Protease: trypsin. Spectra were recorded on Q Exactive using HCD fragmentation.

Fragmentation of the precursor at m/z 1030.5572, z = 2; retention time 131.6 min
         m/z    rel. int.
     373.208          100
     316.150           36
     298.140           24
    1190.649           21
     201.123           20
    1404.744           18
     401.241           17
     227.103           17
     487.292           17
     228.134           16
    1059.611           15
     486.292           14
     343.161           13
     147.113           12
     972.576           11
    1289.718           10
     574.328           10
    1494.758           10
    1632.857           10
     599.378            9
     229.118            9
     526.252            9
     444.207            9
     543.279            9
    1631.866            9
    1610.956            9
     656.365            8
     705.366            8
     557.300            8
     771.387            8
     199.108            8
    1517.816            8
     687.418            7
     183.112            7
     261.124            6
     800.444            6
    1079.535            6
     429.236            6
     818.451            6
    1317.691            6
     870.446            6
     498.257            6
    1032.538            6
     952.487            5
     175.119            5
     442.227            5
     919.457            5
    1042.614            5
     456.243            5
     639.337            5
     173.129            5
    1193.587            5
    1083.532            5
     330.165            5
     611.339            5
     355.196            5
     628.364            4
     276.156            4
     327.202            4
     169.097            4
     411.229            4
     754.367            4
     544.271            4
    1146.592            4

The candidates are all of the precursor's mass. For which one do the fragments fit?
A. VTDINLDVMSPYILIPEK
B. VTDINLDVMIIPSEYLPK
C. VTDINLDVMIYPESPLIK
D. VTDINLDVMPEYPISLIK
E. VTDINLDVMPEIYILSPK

Option A.

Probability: 99%
Interpreted peaks: 147.113 -> y1, 276.156 -> y2, 373.208 -> y3, 486.292 -> y4, 599.378 -> y5, 972.576 -> y8, 1059.611 -> y9, 1190.649 -> y10, 1289.718 -> y11, 1404.744 -> y12, 1517.816 -> y13, 1631.866 -> y14, 201.123 -> b2, 316.150 -> b3, 429.236 -> b4, 543.279 -> b5, 656.365 -> b6, 771.387 -> b7, 355.196 -> y3-H2O, 183.112 -> b2-H2O, 298.140 -> b3-H2O, 526.252 -> b5-NH3, 639.337 -> b6-NH3, 754.367 -> b7-NH3, 173.129 -> a2, 401.241 -> a4, 628.364 -> a6, 199.108 -> internal PE-CO, 227.103 -> internal PE, 228.134 -> internal IN, 229.118 -> internal DI, 261.124 -> internal PY, 330.165 -> internal TDI, 343.161 -> internal DIN, 442.227 -> internal NLDV, 444.207 -> internal TDIN, 456.243 -> internal DINL, 487.292 -> internal PYIL, 1632.857 -> y14 M+1